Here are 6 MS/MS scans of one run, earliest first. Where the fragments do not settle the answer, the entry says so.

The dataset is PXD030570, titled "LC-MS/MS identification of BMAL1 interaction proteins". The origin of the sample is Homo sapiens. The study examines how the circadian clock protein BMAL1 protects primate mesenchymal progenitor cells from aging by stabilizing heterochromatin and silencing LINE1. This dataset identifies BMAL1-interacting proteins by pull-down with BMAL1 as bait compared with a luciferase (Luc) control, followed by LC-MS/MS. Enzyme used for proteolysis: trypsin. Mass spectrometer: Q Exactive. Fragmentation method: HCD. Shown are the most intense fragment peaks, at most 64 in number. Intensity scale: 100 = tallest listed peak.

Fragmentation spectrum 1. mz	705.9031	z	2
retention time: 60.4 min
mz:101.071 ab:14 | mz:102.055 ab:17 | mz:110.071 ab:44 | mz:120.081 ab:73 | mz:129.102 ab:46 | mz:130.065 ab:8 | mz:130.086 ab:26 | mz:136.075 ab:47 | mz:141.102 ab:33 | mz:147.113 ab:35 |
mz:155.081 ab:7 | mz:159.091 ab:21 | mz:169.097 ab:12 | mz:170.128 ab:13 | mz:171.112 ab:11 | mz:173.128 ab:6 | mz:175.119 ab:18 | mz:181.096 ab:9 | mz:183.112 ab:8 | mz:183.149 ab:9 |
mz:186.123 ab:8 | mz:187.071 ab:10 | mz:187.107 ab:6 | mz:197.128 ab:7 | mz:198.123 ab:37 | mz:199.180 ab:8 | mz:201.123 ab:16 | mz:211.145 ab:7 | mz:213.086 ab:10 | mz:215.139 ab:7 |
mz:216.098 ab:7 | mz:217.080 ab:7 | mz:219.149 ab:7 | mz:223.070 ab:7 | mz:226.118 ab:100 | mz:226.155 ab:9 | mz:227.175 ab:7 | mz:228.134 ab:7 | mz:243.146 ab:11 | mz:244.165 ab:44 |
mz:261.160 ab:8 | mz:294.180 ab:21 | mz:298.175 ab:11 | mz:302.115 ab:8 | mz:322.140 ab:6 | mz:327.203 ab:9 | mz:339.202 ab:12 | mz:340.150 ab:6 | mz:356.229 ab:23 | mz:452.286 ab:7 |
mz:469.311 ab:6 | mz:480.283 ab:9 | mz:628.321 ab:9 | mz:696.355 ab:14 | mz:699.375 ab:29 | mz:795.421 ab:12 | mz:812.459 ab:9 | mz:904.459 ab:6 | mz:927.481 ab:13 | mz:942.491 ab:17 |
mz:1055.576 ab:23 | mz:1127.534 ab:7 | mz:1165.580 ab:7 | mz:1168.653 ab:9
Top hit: GK[+57.0215]ILFVSESVFK
Assignment confidence: about even, 40%
Next best: [+57.0215]-GKILFVSESVFK, less likely, 30%; another sequence or form, less likely, 30%
The site of the modification is ambiguous.
Neutral mass: 1409.792 Da
Ions assigned (top candidate): 102.06 = imm. E, 120.08 = imm. F, 129.10 = y1-H2O, 130.09 = y1-NH3, 147.11 = y1, 226.12 = b2-NH3, 243.15 = b2, 294.18 = y2, 339.20 = b3-NH3, 356.23 = b3, 452.29 = b4-NH3, 469.31 = b4, 480.28 = y4, 696.36 = y6, 795.42 = y7, 942.49 = y8, 1055.58 = y9, 1168.65 = y10

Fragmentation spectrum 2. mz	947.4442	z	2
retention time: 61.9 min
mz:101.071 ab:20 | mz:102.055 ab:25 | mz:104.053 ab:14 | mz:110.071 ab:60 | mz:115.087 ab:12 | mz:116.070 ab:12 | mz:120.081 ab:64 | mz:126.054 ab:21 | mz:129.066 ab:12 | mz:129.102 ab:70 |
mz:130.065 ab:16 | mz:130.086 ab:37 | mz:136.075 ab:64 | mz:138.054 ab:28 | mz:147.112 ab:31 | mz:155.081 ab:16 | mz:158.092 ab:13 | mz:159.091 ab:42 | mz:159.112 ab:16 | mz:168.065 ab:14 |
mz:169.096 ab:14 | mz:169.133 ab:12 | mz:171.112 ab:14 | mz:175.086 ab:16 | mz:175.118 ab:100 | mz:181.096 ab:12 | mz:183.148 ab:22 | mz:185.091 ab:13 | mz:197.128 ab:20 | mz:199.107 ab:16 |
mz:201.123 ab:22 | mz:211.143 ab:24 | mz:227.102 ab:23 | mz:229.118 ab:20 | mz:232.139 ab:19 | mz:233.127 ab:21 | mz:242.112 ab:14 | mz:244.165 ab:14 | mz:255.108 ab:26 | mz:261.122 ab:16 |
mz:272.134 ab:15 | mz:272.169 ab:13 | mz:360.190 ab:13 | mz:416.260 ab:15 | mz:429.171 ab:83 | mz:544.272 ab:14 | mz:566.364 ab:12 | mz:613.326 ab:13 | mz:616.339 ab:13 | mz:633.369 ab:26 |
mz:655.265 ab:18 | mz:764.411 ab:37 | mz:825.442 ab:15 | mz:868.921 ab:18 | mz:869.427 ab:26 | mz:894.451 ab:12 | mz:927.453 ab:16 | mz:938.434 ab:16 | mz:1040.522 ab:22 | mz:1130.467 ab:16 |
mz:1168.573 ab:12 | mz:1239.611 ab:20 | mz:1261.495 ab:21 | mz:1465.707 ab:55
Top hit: [+42.0106]-DRDPEAQFEMPYVVR
Assignment confidence: about even, 60%
Next best: another sequence or form, about even, 40%
Neutral mass: 1892.874 Da
Ions assigned: 101.07 = imm. Q, 102.06 = imm. E, 104.05 = imm. M, 120.08 = imm. F, 136.08 = imm. Y, 158.09 = y1-NH3, 175.12 = y1, 360.19 = int. PYV, 429.17 = b3, 616.34 = y5-NH3, 633.37 = y5, 655.27 = b5, 764.41 = y6, 868.92 = y14²⁺, 869.43 = y14²⁺ isotope, 938.43 = precursor-H2O²⁺, 1040.52 = y8, 1130.47 = b9, 1168.57 = y9, 1239.61 = y10, 1465.71 = y12

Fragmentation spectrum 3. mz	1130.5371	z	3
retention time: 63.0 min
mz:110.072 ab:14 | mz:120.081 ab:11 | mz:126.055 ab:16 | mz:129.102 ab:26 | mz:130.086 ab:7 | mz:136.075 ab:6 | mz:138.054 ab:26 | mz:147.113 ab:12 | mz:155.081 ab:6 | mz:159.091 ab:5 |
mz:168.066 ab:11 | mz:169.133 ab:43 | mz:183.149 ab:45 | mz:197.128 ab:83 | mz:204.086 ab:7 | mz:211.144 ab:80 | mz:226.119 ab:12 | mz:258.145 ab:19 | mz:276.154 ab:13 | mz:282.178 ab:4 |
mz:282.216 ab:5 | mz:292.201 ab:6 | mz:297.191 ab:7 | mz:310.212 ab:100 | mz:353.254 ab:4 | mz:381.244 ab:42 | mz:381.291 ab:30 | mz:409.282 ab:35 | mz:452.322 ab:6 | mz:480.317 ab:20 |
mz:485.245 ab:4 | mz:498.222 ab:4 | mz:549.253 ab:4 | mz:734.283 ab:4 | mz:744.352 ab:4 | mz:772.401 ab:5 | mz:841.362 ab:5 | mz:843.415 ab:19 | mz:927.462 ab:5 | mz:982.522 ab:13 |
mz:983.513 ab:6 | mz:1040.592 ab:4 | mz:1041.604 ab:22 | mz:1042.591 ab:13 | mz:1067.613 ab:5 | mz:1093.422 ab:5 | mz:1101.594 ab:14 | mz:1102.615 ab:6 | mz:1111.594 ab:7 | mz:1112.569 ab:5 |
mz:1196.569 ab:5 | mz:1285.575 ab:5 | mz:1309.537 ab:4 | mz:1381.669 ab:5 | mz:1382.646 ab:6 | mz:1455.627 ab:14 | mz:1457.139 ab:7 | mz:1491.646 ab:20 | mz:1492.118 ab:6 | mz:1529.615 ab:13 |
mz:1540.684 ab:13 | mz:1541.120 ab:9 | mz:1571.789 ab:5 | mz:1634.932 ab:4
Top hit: VPLVAPEDLRDDIIENAPTTHTEEYSGEEK + a sodium ion in place of a proton (+21.982 Da) (site open)
Assignment confidence: about even, 40%
Next best: another sequence or form, about even, 60%
Neutral mass: 3388.589 Da
Ions assigned: 110.07 = imm. H, 129.10 = y1-H2O, 130.09 = y1-NH3, 136.08 = imm. Y, 147.11 = y1, 169.13 = a2, 183.15 = int. PL-CO, 197.13 = b2, 211.14 = int. PL, 258.15 = y2-H2O, 276.15 = y2, 282.22 = a3, 292.20 = b3-H2O, 310.21 = b3, 409.28 = b4, 452.32 = a5, 480.32 = b5, 549.25 = y5, 841.36 = y7, 1093.42 = y9, 1455.63 = y25²⁺, 1529.62 = y13, 1540.68 = y27²⁺

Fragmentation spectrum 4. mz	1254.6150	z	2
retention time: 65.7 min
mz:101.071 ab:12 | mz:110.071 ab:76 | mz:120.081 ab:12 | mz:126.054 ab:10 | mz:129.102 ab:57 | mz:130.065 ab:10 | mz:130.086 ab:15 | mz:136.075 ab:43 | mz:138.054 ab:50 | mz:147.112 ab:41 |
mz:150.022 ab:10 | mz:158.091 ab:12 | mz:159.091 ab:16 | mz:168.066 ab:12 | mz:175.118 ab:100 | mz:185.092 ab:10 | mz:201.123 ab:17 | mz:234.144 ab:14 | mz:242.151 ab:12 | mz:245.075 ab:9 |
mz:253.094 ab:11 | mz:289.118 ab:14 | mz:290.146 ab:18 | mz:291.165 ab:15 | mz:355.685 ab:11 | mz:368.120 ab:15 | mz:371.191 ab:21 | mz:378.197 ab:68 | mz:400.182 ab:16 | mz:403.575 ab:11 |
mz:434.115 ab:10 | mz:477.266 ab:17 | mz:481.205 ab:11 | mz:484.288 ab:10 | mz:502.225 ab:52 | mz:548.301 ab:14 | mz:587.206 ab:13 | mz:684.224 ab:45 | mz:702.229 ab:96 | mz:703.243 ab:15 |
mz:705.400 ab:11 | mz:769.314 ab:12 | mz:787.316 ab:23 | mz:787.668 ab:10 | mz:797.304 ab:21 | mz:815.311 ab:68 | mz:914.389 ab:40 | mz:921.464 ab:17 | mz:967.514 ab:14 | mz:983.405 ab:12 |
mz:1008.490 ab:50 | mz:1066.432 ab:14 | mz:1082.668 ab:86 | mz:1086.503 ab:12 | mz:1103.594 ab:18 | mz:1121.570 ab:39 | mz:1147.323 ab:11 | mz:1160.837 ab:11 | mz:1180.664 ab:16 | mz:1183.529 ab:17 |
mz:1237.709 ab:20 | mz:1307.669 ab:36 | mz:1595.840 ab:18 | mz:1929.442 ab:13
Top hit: [+42.0106]-YEHDDIVSTVSVLSSGTQAVSGSK
Assignment confidence: highly likely, 85%
Next best: another sequence or form, less likely, 15%
Taxon: Homo sapiens; Neutral mass: 2507.215 Da; Residues the ladder does not order: Y1-D4, S8-V10, S11-V12, S15-Q18
Ions assigned: 101.07 = imm. Q, 110.07 = imm. H, 129.10 = y1-H2O, 130.09 = y1-NH3, 136.08 = imm. Y, 147.11 = y1, 201.12 = int. TV, 234.14 = y2, 253.09 = int. HD, 291.17 = y3, 368.12 = int. HDD, 378.20 = y4, 477.27 = y5, 481.21 = int. HDDI, 548.30 = y6, 587.21 = b4, 684.22 = b5-H2O, 702.23 = b5, 797.30 = b6-H2O, 815.31 = b6, 914.39 = b7, 921.46 = y10, 983.41 = b8-H2O, 1008.49 = y11, 1121.57 = y12, 1183.53 = b10-H2O, 1307.67 = y14

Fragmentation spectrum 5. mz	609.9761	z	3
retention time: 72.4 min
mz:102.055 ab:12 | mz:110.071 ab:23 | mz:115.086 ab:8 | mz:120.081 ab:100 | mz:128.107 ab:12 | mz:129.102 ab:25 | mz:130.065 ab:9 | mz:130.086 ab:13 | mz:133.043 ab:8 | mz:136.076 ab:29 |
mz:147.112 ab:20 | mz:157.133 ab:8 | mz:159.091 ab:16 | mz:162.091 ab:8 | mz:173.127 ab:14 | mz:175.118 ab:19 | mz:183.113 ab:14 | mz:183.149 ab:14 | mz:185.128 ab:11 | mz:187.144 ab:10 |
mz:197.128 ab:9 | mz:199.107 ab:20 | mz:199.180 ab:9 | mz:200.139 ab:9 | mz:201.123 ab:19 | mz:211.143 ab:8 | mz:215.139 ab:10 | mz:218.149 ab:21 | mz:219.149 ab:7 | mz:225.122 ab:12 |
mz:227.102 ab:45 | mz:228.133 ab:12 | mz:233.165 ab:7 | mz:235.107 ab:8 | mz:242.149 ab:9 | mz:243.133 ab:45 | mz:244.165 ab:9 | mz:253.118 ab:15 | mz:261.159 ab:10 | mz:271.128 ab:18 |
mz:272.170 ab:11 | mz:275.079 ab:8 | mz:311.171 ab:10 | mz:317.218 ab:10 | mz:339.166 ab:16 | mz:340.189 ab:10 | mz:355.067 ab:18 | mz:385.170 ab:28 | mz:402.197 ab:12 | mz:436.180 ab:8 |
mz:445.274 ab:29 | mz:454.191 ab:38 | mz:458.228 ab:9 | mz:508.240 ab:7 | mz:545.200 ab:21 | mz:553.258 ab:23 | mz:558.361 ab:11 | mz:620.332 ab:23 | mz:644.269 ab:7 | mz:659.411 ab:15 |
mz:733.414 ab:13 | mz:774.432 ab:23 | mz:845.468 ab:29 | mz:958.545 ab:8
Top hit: [+42.0106]-DLNC[+57.0215]VPEIADTLGAVAK
Assignment confidence: highly likely, 85%
Next best: another sequence or form, less likely, 15%
Taxon: Homo sapiens; Neutral mass: 1826.906 Da; Residues the ladder does not order: D1-L2, P6-E7, G13-A14
Ions assigned: 102.06 = imm. E, 129.10 = y1-H2O, 130.09 = y1-NH3, 133.04 = imm. C(cam), 147.11 = y1, 200.14 = y2-H2O, 201.12 = y2-NH3, 218.15 = y2, 228.13 = int. GAV, 242.15 = int. LGA, 243.13 = a2, 253.12 = b2-H2O, 271.13 = b2, 317.22 = y3, 385.17 = b3, 445.27 = y5, 545.20 = b4, 558.36 = y6, 644.27 = b5, 659.41 = y7, 774.43 = y8, 845.47 = y9, 958.55 = y10

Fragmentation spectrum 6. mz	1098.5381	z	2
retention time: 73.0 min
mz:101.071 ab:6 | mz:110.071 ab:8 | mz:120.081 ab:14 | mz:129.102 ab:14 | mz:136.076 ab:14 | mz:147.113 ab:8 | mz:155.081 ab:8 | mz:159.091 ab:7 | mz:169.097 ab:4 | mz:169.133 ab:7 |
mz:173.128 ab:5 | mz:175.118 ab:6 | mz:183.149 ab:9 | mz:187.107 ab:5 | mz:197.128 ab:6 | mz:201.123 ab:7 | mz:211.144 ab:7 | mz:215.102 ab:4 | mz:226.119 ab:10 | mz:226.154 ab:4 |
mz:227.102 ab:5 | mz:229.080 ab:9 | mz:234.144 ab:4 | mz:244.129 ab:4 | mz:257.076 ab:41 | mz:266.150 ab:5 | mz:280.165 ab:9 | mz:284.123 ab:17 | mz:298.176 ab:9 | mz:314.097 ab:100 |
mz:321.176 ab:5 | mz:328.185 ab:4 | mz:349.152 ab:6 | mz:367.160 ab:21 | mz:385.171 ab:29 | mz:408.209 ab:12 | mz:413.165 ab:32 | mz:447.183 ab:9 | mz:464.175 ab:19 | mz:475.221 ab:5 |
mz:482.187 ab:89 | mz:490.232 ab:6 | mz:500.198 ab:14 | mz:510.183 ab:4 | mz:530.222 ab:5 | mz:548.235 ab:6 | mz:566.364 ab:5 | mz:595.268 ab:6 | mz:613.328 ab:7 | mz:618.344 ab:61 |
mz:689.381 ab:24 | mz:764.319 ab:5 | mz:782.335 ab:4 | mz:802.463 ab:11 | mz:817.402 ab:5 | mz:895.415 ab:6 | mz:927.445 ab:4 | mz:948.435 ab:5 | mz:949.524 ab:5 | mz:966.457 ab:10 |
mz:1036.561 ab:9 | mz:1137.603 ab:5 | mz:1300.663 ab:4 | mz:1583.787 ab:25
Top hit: [+26.0157]-DDGVSIPGEYTSFLAPISSSK
Assignment confidence: highly likely, 90%
Next best: n/a
Taxon: Homo sapiens; Neutral mass: 2195.062 Da; Residues the ladder does not order: D1-D2, P7-E9, P16-I17
Ions assigned: 120.08 = imm. F, 129.10 = y1-H2O, 136.08 = imm. Y, 147.11 = y1, 155.08 = int. PG, 169.10 = int. AP, 173.13 = int. SI-CO, 183.15 = int. IP-CO, 187.11 = int. VS, 201.12 = int. SI, 211.14 = int. IP, 226.12 = int. GVS-H2O, 229.08 = a2, 234.14 = y2, 244.13 = int. GVS, 257.08 = b2, 280.17 = int. SIP-H2O, 284.12 = int. PGE, 298.18 = int. SIP, 314.10 = b3, 321.18 = y3, 385.17 = a4, 408.21 = y4, 413.17 = b4, 447.18 = int. PGEY, 482.19 = b5-H2O, 500.20 = b5, 548.24 = int. PGEYT, 595.27 = b6-H2O, 618.34 = y6, 689.38 = y7, 802.46 = y8, 949.52 = y9, 1036.56 = y10, 1137.60 = y11, 1300.66 = y12, 1583.79 = y15